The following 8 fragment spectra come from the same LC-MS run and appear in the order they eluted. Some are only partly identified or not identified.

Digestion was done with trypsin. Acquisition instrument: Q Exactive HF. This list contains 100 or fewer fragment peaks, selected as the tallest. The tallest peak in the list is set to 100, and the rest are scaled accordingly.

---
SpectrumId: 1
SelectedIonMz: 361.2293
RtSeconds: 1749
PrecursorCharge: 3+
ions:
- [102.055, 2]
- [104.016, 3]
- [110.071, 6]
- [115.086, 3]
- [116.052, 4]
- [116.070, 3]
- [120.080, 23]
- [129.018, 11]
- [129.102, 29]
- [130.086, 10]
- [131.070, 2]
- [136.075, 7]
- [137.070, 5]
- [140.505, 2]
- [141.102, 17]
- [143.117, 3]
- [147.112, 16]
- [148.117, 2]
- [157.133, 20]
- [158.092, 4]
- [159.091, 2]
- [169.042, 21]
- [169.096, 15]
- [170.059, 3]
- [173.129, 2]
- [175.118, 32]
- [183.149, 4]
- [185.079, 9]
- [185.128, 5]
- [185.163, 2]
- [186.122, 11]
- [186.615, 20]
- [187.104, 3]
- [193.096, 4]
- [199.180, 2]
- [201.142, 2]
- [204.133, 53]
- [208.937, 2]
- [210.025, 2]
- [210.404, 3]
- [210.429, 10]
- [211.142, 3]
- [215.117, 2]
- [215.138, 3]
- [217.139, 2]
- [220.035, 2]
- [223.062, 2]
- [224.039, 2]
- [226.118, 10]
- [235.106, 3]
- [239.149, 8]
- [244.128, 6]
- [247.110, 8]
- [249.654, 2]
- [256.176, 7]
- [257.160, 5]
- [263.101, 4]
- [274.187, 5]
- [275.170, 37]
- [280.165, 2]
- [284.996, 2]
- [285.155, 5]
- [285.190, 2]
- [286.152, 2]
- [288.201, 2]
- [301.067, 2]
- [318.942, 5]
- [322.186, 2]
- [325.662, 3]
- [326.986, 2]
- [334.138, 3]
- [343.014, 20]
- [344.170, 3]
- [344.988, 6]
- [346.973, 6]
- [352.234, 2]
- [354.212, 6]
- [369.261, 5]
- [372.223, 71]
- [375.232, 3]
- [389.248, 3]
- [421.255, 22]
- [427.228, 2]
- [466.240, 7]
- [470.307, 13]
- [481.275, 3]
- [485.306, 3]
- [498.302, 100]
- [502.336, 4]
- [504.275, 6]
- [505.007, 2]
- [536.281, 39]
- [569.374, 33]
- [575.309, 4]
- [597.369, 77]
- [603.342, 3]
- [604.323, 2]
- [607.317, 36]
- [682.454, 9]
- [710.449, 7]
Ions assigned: y1 = 147.112 | y2 = 204.133 | y3 = 275.170 | y4 = 372.223 | y4 2+ = 186.615 | y5 = 485.306 | b2 = 256.176 | b3 = 369.261 | b4 = 498.302 | b4 2+ = 249.654 | b5 = 597.369 | b6 = 710.449 | y1-H2O = 129.102 | y1-NH3 = 130.086 | y2-H2O = 186.122 | y3-H2O = 257.160 | y4-H2O = 354.212 | b2-NH3 = 239.149 | b2-NH3 2+ = 120.080 | b3-NH3 = 352.234 | b4-NH3 = 481.275 | a4 = 470.307 | a5 = 569.374 | a6 = 682.454 | internal-PA-CO = 141.102 | internal-PA = 169.096 | internal-LP-CO = 183.149 | internal-LP = 211.142 | internal-PAG = 226.118 | imm. E = 102.055 | y1 13C = 148.117
Proposed sequence: VRLEVLPAGK
Estimated probability: 99%
Cleavages seen: 8 of 9
Order not fixed by the main ion series: V1-R2

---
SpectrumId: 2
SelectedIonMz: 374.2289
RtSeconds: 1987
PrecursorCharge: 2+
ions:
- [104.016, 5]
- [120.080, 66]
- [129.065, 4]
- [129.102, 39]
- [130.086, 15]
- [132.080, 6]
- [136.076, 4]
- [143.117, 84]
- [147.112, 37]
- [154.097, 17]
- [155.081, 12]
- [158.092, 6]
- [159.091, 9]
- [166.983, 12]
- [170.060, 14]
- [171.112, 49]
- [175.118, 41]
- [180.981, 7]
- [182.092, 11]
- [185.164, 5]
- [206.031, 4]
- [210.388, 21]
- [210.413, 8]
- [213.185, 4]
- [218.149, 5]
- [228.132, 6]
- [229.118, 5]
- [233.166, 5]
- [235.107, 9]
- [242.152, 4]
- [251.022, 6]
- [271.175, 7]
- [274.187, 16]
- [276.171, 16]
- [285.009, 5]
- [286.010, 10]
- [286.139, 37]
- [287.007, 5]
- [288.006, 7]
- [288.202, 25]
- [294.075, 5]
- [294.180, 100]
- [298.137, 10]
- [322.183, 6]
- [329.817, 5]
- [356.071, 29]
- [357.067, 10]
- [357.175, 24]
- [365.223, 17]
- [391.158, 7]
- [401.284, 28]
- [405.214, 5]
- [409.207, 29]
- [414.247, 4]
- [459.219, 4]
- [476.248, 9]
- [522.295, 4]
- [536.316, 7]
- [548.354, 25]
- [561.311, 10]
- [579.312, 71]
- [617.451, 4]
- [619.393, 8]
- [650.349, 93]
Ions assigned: y1 = 175.118 | y2 = 288.202 | y3 = 401.284 | y4 = 548.354 | y5 = 619.393 | b2 = 129.065 | y1-NH3 = 158.092 | y2-NH3 = 271.175 | b3-H2O = 182.092 | p-H2O 2+ = 365.223 | imm. F = 120.080
Proposed sequence: AGAFLIR
Estimated probability: 80%

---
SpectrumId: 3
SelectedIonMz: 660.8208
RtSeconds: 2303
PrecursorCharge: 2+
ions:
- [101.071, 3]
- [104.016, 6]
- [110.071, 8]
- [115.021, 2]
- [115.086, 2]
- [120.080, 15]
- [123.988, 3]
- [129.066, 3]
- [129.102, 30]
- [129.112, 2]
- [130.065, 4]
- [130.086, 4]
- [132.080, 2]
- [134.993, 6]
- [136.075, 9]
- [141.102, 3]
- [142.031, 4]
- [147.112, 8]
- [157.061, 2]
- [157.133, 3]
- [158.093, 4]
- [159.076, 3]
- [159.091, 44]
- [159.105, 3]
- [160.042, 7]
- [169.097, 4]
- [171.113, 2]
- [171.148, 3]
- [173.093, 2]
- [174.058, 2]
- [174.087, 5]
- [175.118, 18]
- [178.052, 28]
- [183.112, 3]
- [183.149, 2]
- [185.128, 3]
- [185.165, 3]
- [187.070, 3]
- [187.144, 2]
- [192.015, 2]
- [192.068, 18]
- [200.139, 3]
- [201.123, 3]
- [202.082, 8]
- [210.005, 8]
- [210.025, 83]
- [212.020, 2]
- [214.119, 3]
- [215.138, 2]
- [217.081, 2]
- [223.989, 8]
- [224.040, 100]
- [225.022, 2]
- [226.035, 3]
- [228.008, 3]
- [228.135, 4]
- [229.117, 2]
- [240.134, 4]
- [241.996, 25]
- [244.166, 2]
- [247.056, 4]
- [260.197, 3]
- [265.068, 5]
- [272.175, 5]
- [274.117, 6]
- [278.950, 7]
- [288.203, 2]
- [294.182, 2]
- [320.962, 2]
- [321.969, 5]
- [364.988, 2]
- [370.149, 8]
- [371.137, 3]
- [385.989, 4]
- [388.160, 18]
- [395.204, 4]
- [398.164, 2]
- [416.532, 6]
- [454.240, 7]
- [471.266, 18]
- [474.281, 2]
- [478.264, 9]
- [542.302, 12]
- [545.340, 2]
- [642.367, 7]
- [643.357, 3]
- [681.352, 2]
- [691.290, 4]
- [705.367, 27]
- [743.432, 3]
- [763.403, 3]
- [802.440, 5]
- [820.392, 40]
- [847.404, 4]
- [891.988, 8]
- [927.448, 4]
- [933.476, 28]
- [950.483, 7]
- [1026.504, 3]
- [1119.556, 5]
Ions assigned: y1 = 175.118 | y4 = 471.266 | y5 = 542.302 | y6 = 705.367 | y7 = 820.392 | y8 = 933.476 | y9 = 1119.556 | b2 = 202.082 | b3 = 388.160 | y1-NH3 = 158.093 | y4-NH3 = 454.240 | b3-H2O = 370.149 | b3-NH3 = 371.137 | a2 = 174.087 | internal-APA = 240.134 | imm. Q = 101.071 | imm. R = 129.112 | imm. Y = 136.075 | imm. W = 159.091
Proposed sequence: NSWIDYAPAQR
Estimated probability: 99%
Cleavages seen: 7 of 10
Order not fixed by the main ion series: N1-S2, P8-Q10

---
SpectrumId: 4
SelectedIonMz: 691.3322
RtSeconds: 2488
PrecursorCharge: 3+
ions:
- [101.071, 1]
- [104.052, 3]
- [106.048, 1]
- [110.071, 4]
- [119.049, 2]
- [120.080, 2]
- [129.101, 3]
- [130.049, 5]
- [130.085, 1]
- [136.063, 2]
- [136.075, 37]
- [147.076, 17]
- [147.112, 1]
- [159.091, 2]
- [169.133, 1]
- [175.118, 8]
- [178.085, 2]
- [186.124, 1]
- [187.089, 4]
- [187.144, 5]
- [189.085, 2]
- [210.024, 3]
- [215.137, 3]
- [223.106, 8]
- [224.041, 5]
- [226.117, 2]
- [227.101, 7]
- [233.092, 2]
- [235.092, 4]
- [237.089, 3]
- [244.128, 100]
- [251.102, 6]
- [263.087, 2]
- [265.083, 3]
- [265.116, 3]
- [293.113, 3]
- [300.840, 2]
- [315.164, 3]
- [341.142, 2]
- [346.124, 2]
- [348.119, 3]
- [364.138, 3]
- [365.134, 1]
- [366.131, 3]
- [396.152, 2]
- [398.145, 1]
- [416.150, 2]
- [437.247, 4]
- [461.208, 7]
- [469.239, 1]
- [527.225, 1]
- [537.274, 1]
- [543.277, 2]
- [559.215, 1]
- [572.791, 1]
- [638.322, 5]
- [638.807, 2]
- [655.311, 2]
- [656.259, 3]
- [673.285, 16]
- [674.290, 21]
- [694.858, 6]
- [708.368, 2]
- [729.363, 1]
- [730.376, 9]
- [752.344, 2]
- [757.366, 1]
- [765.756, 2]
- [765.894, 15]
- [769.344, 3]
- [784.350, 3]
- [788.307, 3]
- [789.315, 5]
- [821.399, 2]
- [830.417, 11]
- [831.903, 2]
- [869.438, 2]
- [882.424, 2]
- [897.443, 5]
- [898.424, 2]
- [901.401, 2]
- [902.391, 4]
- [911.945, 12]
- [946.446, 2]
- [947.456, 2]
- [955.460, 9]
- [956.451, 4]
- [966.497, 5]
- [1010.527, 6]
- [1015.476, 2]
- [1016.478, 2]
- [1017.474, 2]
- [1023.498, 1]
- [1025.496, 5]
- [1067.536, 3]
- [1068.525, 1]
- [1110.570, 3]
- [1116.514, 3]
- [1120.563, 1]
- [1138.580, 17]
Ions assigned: nothing assigned
Proposed sequence: unidentified

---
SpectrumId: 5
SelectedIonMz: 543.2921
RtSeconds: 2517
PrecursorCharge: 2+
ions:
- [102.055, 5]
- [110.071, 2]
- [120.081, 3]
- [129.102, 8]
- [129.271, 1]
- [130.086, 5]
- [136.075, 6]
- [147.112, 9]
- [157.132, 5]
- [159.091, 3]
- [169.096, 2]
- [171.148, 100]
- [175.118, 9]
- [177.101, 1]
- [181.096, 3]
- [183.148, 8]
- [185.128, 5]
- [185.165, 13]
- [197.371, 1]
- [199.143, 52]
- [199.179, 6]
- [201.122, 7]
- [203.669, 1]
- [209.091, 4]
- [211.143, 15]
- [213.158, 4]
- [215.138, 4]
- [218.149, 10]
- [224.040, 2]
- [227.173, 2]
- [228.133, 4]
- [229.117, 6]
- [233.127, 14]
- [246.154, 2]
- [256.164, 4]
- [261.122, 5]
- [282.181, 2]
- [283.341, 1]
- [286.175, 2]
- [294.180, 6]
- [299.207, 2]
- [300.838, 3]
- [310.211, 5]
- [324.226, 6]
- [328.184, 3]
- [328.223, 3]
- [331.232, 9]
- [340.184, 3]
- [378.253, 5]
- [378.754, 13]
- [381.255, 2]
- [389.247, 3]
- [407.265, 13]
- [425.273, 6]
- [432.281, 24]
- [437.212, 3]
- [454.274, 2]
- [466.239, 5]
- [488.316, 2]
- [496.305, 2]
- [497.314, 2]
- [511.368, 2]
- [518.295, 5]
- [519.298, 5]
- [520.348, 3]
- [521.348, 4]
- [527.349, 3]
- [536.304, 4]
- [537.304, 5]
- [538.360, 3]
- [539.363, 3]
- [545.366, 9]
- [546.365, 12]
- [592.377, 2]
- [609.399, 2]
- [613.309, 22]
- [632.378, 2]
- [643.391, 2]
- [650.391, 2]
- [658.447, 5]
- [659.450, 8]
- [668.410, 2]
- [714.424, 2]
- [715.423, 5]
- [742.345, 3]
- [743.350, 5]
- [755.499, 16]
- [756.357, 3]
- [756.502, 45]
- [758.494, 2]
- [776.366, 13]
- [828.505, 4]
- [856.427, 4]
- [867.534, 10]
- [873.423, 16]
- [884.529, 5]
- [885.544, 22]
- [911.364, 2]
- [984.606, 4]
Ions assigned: nothing assigned
Proposed sequence: unassigned
A peptide near this m/z would explain some peaks: VVEPLITLAK, charge 2, m/z 541.84; its peaks: y1 = 147.112 | b2 = 199.143 | y2 = 218.149 | b3 = 328.184 | y3 = 331.232 | y4 = 432.281 | y5 = 545.366 | y6 = 658.447 | y7 = 755.499

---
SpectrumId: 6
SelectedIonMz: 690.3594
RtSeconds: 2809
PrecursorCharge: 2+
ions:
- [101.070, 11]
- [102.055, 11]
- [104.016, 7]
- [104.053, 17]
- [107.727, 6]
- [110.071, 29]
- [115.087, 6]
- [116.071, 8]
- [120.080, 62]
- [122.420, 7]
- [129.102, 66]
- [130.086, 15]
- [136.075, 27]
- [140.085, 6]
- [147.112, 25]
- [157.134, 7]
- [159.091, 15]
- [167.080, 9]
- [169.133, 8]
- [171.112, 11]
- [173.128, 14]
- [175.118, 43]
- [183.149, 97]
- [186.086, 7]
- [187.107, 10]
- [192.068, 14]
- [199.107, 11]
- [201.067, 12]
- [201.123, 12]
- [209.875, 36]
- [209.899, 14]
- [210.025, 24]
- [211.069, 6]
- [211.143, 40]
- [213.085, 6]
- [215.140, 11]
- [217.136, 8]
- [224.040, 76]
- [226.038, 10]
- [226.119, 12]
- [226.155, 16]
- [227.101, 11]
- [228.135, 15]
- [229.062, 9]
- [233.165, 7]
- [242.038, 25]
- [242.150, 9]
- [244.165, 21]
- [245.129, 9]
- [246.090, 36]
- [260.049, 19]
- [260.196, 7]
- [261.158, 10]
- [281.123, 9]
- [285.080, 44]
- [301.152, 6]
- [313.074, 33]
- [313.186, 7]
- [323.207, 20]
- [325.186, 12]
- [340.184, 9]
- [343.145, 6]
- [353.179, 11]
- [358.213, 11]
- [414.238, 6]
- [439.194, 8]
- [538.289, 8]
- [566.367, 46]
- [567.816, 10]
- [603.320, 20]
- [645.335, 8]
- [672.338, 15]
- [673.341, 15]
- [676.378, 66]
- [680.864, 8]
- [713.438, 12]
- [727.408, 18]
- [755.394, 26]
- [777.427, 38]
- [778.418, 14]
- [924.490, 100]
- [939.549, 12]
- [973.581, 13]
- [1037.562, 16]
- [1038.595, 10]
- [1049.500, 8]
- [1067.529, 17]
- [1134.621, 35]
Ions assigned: y1 = 175.118 | y5 = 676.378 | y6 = 777.427 | y7 = 924.490 | y8 = 1037.562 | y9 = 1134.621 | y9 2+ = 567.816 | b2 = 246.090 | b3 = 343.145 | b2-NH3 = 229.062 | b4-NH3 = 439.194 | internal-NPL = 325.186 | internal-PLF = 358.213 | imm. Q = 101.070 | imm. M = 104.053 | imm. F = 120.080 | imm. Y = 136.075
Proposed sequence: MNPLFTPYLQR
Estimated probability: 45%
Other possibilities: MNPIFTPYLQR - 45%
Mass alone cannot separate the I and L versions.

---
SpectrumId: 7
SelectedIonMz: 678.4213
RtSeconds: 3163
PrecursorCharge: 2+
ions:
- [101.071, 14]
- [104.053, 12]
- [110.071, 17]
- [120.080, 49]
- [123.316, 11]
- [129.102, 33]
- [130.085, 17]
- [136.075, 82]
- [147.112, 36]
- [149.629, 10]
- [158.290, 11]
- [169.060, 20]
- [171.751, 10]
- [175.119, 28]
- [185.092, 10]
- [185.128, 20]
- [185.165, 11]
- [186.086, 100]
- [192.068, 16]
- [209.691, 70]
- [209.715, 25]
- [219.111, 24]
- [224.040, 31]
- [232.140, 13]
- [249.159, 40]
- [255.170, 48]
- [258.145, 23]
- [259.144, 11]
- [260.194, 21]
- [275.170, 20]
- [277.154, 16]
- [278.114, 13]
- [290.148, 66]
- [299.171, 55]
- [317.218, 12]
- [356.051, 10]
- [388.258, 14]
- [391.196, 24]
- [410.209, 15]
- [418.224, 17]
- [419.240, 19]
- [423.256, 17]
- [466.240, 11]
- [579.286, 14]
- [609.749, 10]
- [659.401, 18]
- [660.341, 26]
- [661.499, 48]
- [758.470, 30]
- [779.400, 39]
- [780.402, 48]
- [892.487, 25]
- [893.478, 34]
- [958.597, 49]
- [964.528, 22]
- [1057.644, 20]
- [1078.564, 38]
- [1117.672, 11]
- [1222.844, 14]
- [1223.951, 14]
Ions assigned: y1 = 147.112 | y2 = 260.194 | y3 = 317.218 | y7 = 659.401 | y8 = 758.470 | y10 = 958.597 | y11 = 1057.644 | b2 = 186.086 | b3 = 299.171 | y1-H2O = 129.102 | y1-NH3 = 130.085 | b2-NH3 = 169.060 | imm. Q = 101.071
Proposed sequence: GQLVTVVGAITGLK
Estimated probability: 85%
Cleavages seen: 8 of 13
Order not fixed by the main ion series: G1-Q2, T5-V6, G8-T11
Another precursor seems to contribute: LYNALSLFAEGR, charge 2, m/z 677.36; its peaks: y1 = 175.119 | y2 = 232.140 | b2 = 277.154 | b3 = 391.196 | y5 = 579.286 | y7 = 779.400 | y8 = 892.487

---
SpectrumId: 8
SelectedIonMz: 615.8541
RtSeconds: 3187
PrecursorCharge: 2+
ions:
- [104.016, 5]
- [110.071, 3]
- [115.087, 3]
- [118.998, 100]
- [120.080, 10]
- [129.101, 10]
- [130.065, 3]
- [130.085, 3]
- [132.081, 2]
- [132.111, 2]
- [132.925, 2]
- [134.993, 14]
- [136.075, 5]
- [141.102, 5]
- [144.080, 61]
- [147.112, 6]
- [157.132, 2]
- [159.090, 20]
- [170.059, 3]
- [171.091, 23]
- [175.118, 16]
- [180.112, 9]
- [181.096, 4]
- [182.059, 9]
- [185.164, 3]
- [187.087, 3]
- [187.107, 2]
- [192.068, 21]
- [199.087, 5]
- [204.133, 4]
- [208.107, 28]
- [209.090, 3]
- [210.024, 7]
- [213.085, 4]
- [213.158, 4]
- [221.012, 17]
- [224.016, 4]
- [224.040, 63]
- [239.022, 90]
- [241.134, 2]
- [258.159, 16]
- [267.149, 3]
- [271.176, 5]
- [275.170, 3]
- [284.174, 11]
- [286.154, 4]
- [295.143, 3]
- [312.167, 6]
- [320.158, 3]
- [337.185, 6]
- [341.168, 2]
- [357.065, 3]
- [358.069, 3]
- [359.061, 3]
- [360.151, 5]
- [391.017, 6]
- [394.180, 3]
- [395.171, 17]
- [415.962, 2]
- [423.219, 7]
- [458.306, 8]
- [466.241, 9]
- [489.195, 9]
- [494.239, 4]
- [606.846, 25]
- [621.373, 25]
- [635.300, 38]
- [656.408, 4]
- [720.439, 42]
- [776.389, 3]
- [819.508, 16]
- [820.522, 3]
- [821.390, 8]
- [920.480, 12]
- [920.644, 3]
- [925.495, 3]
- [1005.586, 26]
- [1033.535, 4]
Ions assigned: y1 = 175.118 | y4 = 458.306 | y5 = 621.373 | y6 = 720.439 | y7 = 819.508 | y8 = 1005.586 | y2-NH3 = 271.176 | b2-H2O = 208.107 | b2-NH3 = 209.090 | b3-NH3 = 395.171 | b4-NH3 = 494.239 | b8-H2O = 925.495 | p-H2O 2+ = 606.846 | internal-VYG = 320.158 | imm. Y = 136.075 | imm. W = 159.090
Proposed sequence: QPWVVYGLLR
Estimated probability: 98%
Cleavages seen: 6 of 9
Order not fixed by the main ion series: Q1-P2, G7-L9